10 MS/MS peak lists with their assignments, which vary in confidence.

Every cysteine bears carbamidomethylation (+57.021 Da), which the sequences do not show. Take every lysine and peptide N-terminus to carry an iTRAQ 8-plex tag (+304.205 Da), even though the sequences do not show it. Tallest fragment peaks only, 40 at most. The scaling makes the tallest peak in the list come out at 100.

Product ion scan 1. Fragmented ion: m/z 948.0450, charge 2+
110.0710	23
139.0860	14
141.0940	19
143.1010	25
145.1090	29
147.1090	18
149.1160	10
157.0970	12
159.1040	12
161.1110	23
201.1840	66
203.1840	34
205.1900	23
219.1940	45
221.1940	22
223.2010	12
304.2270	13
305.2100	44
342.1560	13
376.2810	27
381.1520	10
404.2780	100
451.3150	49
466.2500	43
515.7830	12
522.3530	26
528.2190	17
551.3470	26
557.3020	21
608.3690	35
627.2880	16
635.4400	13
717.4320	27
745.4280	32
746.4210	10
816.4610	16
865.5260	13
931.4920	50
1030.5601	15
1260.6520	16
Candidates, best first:
1) VFGHADVTELAK (very strong, 99%)
Modified residues: only the fixed ones | Elemental formula: C72[13C]14H139N21[15N]2O24 | Theoretical neutral mass: 1894.0774 Da
Annotated peaks: b1+ (404.2780) | b6+ (931.4920) | y1+ (451.3150) | intact tag (305.2100) | b6++ (466.2500) | b3+ (608.3690) | b4+ (745.4280) | a1+ (376.2810) | a4+ (717.4320) | y2+ (522.3530) | b2+ (551.3470) | imm. H (110.0710) | b8-H2O++ (557.3020) | b9+ (1260.6520) | b5+ (816.4610) | b7+ (1030.5601) | y5+ (865.5260) | FGH internal (342.1560) | y3+ (635.4400) | b7++ (515.7830) | GHAD internal (381.1520)

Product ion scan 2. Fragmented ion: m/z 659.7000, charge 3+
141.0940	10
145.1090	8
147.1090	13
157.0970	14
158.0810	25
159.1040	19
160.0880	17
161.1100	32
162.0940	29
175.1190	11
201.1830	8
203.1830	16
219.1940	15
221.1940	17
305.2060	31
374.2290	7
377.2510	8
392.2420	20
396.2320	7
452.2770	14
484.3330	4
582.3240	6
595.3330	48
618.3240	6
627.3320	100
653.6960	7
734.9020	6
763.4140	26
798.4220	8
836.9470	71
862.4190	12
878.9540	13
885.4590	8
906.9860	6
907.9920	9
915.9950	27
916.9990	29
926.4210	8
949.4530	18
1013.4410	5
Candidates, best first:
1) FGGASTSTGGKGSVR (weak, 60%)
2) another sequence or form (weak, 40%)
Annotated peaks: y14++ (763.4140) | b1+ (452.2770) | y1+ (175.1190) | precursor-H2O+++ (653.6960) | y13++ (734.9020)

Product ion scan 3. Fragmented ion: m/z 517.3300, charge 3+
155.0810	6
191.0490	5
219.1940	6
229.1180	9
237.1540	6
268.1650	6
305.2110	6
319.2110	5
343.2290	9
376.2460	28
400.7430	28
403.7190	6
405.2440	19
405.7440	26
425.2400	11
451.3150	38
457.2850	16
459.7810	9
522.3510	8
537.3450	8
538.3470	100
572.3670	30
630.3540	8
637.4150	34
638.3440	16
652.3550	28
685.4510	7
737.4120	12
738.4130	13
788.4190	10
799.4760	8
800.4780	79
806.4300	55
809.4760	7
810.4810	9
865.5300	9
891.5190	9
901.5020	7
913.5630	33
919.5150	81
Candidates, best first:
1) APVIDLVSK (very strong, 99%)
Modified residues: only the fixed ones | Elemental formula: C57[13C]14H124N16[15N]2O19 | Theoretical neutral mass: 1548.9701 Da
Annotated peaks: y2+ (538.3470) | b5+ (800.4780) | y1+ (451.3150) | y3+ (637.4150) | b6+ (913.5630) | b3+ (572.3670) | b1+ (376.2460) | PVID internal (425.2400) | y5+ (865.5300) | ID internal (229.1180) | b4+ (685.4510) | intact tag (305.2110) | y3++ (319.2110)

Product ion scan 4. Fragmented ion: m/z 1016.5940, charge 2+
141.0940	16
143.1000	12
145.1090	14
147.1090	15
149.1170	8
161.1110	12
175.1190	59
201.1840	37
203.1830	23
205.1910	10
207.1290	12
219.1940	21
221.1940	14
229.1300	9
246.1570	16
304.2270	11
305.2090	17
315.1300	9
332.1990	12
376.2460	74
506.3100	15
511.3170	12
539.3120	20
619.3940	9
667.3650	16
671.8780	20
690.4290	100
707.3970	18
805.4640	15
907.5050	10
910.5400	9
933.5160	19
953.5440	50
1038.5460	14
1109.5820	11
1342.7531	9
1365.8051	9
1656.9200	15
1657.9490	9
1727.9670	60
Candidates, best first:
1) AYQKQDAIFIAR (very strong, 99%)
Modified residues: only the fixed ones | Elemental formula: C79[13C]14H150N24[15N]2O24 | Theoretical neutral mass: 2031.1727 Da
Annotated peaks: y6+ (690.4290) | b1+ (376.2460) | y1+ (175.1190) | b2+ (539.3120) | b6++ (671.8780) | y8+ (933.5160) | b7++ (707.3970) | y2+ (246.1570) | b3+ (667.3650) | y11+ (1656.9200) | y4+ (506.3100) | y7+ (805.4640) | a2+ (511.3170) | AIF internal (332.1990) | y2-NH3+ (229.1300) | y5+ (619.3940) | b6+ (1342.7531) | QDA internal (315.1300) | y9+ (1365.8051)

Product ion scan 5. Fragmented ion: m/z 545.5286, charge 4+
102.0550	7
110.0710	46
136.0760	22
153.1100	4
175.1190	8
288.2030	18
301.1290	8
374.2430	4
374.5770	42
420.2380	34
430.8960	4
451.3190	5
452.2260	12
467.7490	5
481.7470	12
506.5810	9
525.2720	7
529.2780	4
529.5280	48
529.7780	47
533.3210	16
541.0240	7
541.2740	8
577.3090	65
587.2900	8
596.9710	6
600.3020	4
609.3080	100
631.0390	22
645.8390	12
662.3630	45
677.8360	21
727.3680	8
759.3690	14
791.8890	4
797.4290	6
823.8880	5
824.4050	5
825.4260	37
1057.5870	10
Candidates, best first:
1) DLEYHPLRDEM(+15.99)WVR (strong, 90%)
Modified residues: oxidation on M11 | Elemental formula: C90[13C]7H147N26[15N]O28S | Theoretical neutral mass: 2178.0835 Da
Annotated peaks: y9++ (609.3080) | y9-CH4SO++ (577.3090) | precursor-CH4SO++++ (529.5280) | precursor-CH4SO++++ iso1 (529.7780) | imm. H (110.0710) | b3+ (662.3630) | b4+ (825.4260) | b1+ (420.2380) | imm. Y (136.0760) | y10++ (677.8360) | b2+ (533.3210) | y11++ (759.3690) | b5++ (481.7470) | y10-CH4SO++ (645.8390) | y10+++ (452.2260) | y11+++ (506.5810) | y11-CH4SO++ (727.3680) | y13+++ (587.2900) | YH internal (301.1290) | precursor-NH3++++ (541.2740) | y1+ (175.1190) | imm. E (102.0550) | precursor-H2O++++ (541.0240) | a4+ (797.4290) | y12++ (823.8880) | y9-H2O++ (600.3020) | y12-CH4SO++ (791.8890)

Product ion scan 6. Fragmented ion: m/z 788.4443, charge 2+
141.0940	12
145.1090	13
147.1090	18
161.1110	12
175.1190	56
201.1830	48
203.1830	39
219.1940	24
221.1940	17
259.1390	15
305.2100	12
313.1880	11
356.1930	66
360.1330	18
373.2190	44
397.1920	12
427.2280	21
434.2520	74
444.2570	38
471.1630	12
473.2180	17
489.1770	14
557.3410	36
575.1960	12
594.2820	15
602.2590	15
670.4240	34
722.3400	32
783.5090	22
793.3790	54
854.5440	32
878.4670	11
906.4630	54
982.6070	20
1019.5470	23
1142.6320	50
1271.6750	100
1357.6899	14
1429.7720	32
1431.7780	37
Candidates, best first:
1) ECQALILAPTR (very strong, 99%)
Modified residues: only the fixed ones | Elemental formula: C61[13C]7H118N19[15N]O20S | Theoretical neutral mass: 1574.8757 Da
Annotated peaks: b1+ (434.2520) | y3-NH3+ (356.1930) | y1+ (175.1190) | b5+ (906.4630) | b4+ (793.3790) | y10+ (1142.6320) | y3+ (373.2190) | y4+ (444.2570) | y5+ (557.3410) | y6+ (670.4240) | b3+ (722.3400) | y8+ (854.5440) | b6+ (1019.5470) | y7+ (783.5090) | y4-NH3+ (427.2280) | y9+ (982.6070) | CQA internal (360.1330) | CQAL internal (473.2180) | b2+ (594.2820) | y2-NH3+ (259.1390) | intact tag (305.2100) | QAL internal (313.1880) | a5+ (878.4670)

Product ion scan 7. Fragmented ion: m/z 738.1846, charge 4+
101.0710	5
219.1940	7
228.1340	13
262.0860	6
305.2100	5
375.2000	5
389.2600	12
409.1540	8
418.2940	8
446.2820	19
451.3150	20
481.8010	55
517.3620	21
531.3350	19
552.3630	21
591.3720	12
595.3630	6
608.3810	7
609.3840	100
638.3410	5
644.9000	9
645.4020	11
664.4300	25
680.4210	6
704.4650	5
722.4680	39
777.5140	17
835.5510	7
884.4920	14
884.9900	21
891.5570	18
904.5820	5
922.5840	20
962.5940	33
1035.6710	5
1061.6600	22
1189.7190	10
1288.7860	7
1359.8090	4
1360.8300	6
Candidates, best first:
1) LVFINAVQVAFNM(+15.99)FLSLIGTK (very strong, 99%)
Modified residues: oxidation on M13 | Elemental formula: C125[13C]14H225N31[15N]2O34S | Theoretical neutral mass: 2948.7023 Da
Annotated peaks: y3+ (609.3840) | y4+ (722.4680) | b6+ (962.5940) | b3+ (664.4300) | b7+ (1061.6600) | b2+ (517.3620) | y2+ (552.3630) | y6+ (922.5840) | y1+ (451.3150) | b5+ (891.5570) | b4+ (777.5140) | IN internal (228.1340) | y3-H2O+ (591.3720) | b8+ (1189.7190) | b1+ (418.2940) | FNM(+15.99) internal (409.1540) | y5+ (835.5510) | b9+ (1288.7860) | NM(+15.99) internal (262.0860) | imm. Q (101.0710) | y7+ (1035.6710) | intact tag (305.2100) | FIN internal (375.2000)

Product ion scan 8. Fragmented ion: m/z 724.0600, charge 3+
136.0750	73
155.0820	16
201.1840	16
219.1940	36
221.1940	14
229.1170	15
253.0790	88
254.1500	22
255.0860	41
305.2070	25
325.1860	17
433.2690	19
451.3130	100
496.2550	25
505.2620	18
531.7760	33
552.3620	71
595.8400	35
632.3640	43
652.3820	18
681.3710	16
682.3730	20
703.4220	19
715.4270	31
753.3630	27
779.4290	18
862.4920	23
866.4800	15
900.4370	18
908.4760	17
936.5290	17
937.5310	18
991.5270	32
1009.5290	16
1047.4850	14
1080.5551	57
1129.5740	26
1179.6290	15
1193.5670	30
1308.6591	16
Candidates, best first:
1) QAQFETAVEFYTK (very strong, 99%)
Modified residues: only the fixed ones | Elemental formula: C86[13C]14H152N22[15N]2O29 | Theoretical neutral mass: 2169.1567 Da
Annotated peaks: y1+ (451.3130) | imm. Y (136.0750) | y2+ (552.3620) | b7+ (1080.5551) | b3+ (632.3640) | y5+ (991.5270) | y3+ (715.4270) | y4+ (862.4920) | b1+ (433.2690) | b4+ (779.4290) | b5+ (908.4760) | b9+ (1308.6591) | b6+ (1009.5290) | VE internal (229.1170) | b8+ (1179.6290)

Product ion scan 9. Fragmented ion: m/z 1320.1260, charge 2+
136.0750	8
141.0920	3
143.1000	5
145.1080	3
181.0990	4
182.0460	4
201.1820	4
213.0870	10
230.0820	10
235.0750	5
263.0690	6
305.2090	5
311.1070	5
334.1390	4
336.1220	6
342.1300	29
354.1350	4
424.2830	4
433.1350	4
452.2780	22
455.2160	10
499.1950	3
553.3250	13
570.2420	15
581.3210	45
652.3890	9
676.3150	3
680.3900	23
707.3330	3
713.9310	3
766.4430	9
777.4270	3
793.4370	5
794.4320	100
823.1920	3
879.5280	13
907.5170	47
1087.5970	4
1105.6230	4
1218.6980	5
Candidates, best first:
1) FEVNIPTLPDEIDM(+15.99)STYM(+15.99)ST (strong, 90%)
Modified residues: oxidation on M14 and oxidation on M18 | Elemental formula: C108[13C]7H179N24[15N]O41S2 | Theoretical neutral mass: 2638.2337 Da
Annotated peaks: b4+ (794.4320) | b5+ (907.5170) | b2+ (581.3210) | PDE internal (342.1300) | b3+ (680.3900) | b1+ (452.2780) | PDEID internal (570.2420) | a2+ (553.3250) | PD internal (213.0870) | a3+ (652.3890) | a4+ (766.4430) | imm. Y (136.0750) | DM(+15.99) internal (263.0690) | y3-H2O+ (336.1220) | M(+15.99)S internal (235.0750) | YM(+15.99) internal (311.1070) | intact tag (305.2090) | b8+ (1218.6980) | b7+ (1105.6230) | b7-H2O+ (1087.5970) | y3+ (354.1350) | a1+ (424.2830)

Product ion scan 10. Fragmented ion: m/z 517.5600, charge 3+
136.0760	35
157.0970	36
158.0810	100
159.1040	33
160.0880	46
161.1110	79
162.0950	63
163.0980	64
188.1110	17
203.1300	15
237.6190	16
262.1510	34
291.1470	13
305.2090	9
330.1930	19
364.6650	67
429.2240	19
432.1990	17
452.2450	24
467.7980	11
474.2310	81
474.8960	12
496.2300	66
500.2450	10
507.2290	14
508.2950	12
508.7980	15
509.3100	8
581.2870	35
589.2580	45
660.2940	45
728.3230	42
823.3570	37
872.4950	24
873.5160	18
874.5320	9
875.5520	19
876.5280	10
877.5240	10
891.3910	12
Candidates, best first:
1) M(+15.99)EM(+15.99)YADPDSR (very strong, 99%)
Modified residues: oxidation on M1 and oxidation on M3 | Elemental formula: C56[13C]7H99N16[15N]O24S2 | Theoretical neutral mass: 1549.6695 Da
Annotated peaks: y4+ (474.2310) | precursor-CH4SO+++ (496.2300) | y6+ (660.2940) | y5+ (589.2580) | b3+ (728.3230) | y7+ (823.3570) | b2+ (581.2870) | imm. Y (136.0760) | y2+ (262.1510) | b1+ (452.2450) | y4++ (237.6190) | b4+ (891.3910)

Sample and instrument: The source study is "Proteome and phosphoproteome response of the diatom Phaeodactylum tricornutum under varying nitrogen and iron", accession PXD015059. Sample organism: Phaeodactylum tricornutum. The sample was digested using trypsin. Data acquired on LTQ Orbitrap Velos.